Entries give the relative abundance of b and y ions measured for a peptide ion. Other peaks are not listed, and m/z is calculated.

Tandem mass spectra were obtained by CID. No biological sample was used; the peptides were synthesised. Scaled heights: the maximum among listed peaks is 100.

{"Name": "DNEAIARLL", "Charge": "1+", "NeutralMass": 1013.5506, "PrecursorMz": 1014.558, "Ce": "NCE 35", "mzs": [359.120, 401.287, 430.157, 472.324, 543.241, 585.408, 614.278, 656.445, 770.379, 785.488, 883.463, 899.531], "intensities": [1, 1, 1, 1, 1, 1, 1, 11, 9, 18, 30, 100], "label": ["b3", "y3", "b4", "y4", "b5", "y5", "b6", "y6", "b7", "y7", "b8", "y8"]}

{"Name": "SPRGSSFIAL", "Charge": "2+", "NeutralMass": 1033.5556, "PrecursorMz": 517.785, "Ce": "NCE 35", "mzs": [185.092, 203.139, 243.127, 286.643, 316.223, 341.193, 360.177, 416.719, 425.743, 452.238, 463.292, 474.269, 485.247, 550.324, 572.279, 637.356, 694.377, 719.347, 832.431, 850.478, 903.468, 947.531], "intensities": [1, 13, 1, 1, 2, 1, 1, 20, 1, 100, 1, 1, 1, 1, 1, 1, 1, 8, 36, 1, 9, 1], "label": ["b2", "y2", "b5²⁺", "b6²⁺", "y3", "b3", "b7²⁺", "b8²⁺", "y8²⁺", "b9²⁺", "y4", "y9²⁺", "b5", "y5", "b6", "y6", "y7", "b7", "b8", "y8", "b9", "y9"]}

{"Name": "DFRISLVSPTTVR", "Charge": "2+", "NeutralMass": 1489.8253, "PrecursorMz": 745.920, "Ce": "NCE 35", "mzs": [263.103, 274.187, 375.235, 380.222, 416.240, 419.204, 476.283, 480.280, 508.282, 532.288, 536.822, 573.336, 609.330, 614.872, 619.320, 658.864, 660.367, 688.406, 732.404, 759.436, 831.472, 872.520, 918.504, 959.552, 1015.557, 1072.636, 1116.605, 1217.652, 1228.737, 1316.721], "intensities": [1, 1, 1, 1, 1, 2, 1, 1, 1, 1, 1, 1, 1, 2, 1, 1, 2, 100, 1, 2, 2, 1, 2, 4, 1, 5, 1, 1, 1, 1], "label": ["b2", "y2", "y3", "y7²⁺", "b7²⁺", "b3", "y4", "y9²⁺", "b9²⁺", "b4", "y10²⁺", "y5", "b11²⁺", "y11²⁺", "b5", "b12²⁺", "y6", "y12²⁺", "b6", "y7", "b7", "y8", "b8", "y9", "b9", "y10", "b10", "b11", "y11", "b12"]}

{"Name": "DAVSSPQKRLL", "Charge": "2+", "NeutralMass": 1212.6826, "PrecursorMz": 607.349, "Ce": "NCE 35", "mzs": [187.071, 245.186, 286.140, 329.224, 373.172, 401.287, 407.209, 460.204, 464.782, 485.259, 514.317, 529.382, 549.835, 557.257, 657.441, 685.315, 754.493, 813.410, 841.525, 928.557, 969.511, 1027.626, 1082.595, 1098.663], "intensities": [10, 1, 12, 1, 6, 16, 1, 2, 2, 25, 31, 12, 46, 1, 7, 2, 100, 1, 38, 70, 3, 5, 1, 1], "label": ["b2", "y2", "b3", "y5²⁺", "b4", "y3", "b8²⁺", "b5", "y8²⁺", "b9²⁺", "y9²⁺", "y4", "y10²⁺", "b6", "y5", "b7", "y6", "b8", "y7", "y8", "b9", "y9", "b10", "y10"]}

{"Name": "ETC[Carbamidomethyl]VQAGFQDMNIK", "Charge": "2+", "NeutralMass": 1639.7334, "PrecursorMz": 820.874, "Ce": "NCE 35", "mzs": [231.098, 260.197, 374.240, 391.128, 448.221, 490.197, 505.280, 512.250, 576.279, 618.255, 620.307, 625.814, 689.292, 705.829, 746.314, 748.366, 756.353, 893.382, 895.434, 952.456, 1021.441, 1023.493, 1136.468, 1151.551, 1250.620, 1267.508, 1381.551, 1410.650, 1494.635], "intensities": [1, 4, 15, 5, 1, 8, 12, 1, 5, 12, 27, 3, 25, 29, 14, 42, 4, 13, 23, 100, 10, 79, 9, 50, 13, 8, 6, 1, 9], "label": ["b2", "y2", "y3", "b3", "y7²⁺", "b4", "y4", "y9²⁺", "y10²⁺", "b5", "y5", "y11²⁺", "b6", "y12²⁺", "b7", "y6", "y13²⁺", "b8", "y7", "y8", "b9", "y9", "b10", "y10", "y11", "b11", "b12", "y12", "b13"]}

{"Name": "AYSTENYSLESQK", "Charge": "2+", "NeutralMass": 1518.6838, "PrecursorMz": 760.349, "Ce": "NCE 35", "mzs": [427.716, 484.738, 666.273, 691.362, 724.831, 829.336, 854.425, 916.368, 968.468, 1029.452, 1097.511, 1158.495, 1198.559, 1245.527, 1285.591, 1373.586, 1448.654], "intensities": [1, 1, 8, 100, 6, 19, 46, 6, 80, 11, 34, 22, 31, 3, 48, 5, 1], "label": ["y7²⁺", "y8²⁺", "b6", "y6", "y12²⁺", "b7", "y7", "b8", "y8", "b9", "y9", "b10", "y10", "b11", "y11", "b12", "y12"]}

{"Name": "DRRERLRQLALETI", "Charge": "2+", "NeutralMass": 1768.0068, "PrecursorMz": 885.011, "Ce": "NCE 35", "mzs": [272.135, 362.192, 428.236, 472.282, 475.276, 491.786, 557.279, 612.358, 659.397, 671.396, 704.418, 713.380, 749.447, 787.456, 819.463, 826.464, 827.497, 943.557, 982.565, 1056.641, 1110.624, 1212.742, 1294.745, 1341.785, 1407.829, 1497.886, 1653.987], "intensities": [1, 1, 8, 1, 1, 1, 1, 1, 1, 1, 2, 2, 7, 3, 48, 6, 100, 2, 1, 4, 1, 11, 1, 8, 1, 2, 1], "label": ["b2", "y3", "b3", "y8²⁺", "y4", "b7²⁺", "b4", "b9²⁺", "y6", "y11²⁺", "b11²⁺", "b5", "y12²⁺", "y7", "b13²⁺", "b6", "y13²⁺", "y8", "b7", "y9", "b8", "y10", "b10", "y11", "b11", "y12", "y13"]}